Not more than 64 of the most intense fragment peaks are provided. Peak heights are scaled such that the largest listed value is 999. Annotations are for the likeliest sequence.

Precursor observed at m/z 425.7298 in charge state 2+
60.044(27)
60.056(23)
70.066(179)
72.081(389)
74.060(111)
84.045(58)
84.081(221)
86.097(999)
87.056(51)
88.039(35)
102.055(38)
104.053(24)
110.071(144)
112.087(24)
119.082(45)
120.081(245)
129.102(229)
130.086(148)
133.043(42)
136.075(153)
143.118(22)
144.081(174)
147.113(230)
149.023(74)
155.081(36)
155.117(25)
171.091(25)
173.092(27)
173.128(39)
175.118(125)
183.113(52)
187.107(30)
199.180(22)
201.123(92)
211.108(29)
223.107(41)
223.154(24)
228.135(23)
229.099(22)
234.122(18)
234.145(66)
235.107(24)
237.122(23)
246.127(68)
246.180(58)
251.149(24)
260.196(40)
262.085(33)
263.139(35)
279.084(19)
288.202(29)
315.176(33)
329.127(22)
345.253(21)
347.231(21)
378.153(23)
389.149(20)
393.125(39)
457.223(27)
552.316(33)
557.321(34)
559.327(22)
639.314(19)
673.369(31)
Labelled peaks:
- 72.08: imm(V)
- 84.08: imm(K-17)
- 86.10: imm(L/I)
- 87.06: imm(N)
- 104.05: imm(M)
- 129.10: y1-18
- 130.09: y1-17
- 147.11: y1
- 211.11: b2-17
- 228.14: b2
- 246.18: y2
- 345.25: y3
- 378.15: internal M(+15.99)MV
- 393.13: internal NM(+15.99)M
- 559.33: y5-64
- 673.37: y6-64
Possible identities:
1. LNM(+15.99)MVVK (low, 50%)
2. LNMM(+15.99)VVK (low, 45%)
The doubt is over which residue is modified.
Protein match: T-complex protein 1 subunit theta (G4VPS5) | Location: 308-314 | Species: Schistosoma mansoni | Observed mass: 849.445 Da

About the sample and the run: Derived from Schistosoma mansoni. Conditions of this sample: material: male head; time: adult, 45 days after mouse infection; sex: male. Protease for the digest: trypsin.